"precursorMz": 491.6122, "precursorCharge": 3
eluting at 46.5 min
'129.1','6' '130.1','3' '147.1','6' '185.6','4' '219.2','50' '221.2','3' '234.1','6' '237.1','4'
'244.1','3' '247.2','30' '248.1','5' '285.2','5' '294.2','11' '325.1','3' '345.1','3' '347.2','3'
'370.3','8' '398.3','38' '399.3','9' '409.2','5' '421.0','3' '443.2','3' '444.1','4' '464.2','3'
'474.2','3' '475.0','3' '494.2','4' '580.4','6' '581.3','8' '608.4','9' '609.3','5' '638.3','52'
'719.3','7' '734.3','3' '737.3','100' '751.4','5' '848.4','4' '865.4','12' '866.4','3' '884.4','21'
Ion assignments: 147.1 (y1), 234.1 (y2), 347.2 (y3), 494.2 (y4), 751.4 (y6), 865.4 (y7), 285.2 (b2), 398.3 (b3), 608.4 (b5), 734.3 (y6-NH3), 848.4 (y7-NH3), 370.3 (a3), 580.4 (a5), 399.3 (b3 iso1), 866.4 (y7 iso1)
Sequences that fit: {"RQIPLNEQFLSK": 0.99}
Elemental formula: C66H109N19O19; Share of listed intensity explained: 26%; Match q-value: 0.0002; From protein: Aldehyde oxidase (AOX1, Q06278); Measured neutral mass: 1471.815 Da

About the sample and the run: The material is from Homo sapiens. The study asks how long-lived oocytes keep mitochondrial activity while avoiding reactive oxygen species, and whether early oocytes lack mitochondrial complex I. In this human dataset, primordial follicles and ovarian somatic cells from ovarian surgery tissue (pooled from two individuals) were compared by label-free proteomics. Guanidine hydrochloride lysis, LysC/trypsin digestion, C18 desalting; label-free DDA on EASY-nLC 1200 with 50-cm C18 column coupled to Orbitrap Eclipse, HCD fragmentation with ion trap detection. Conditions of this sample: clinical group: ovarian surgery patients. Protease used: trypsin. For these measurements the instrument was Orbitrap Eclipse and fragmentation was done by HCD. MS2 resolution: low (0.5 m/z tolerance).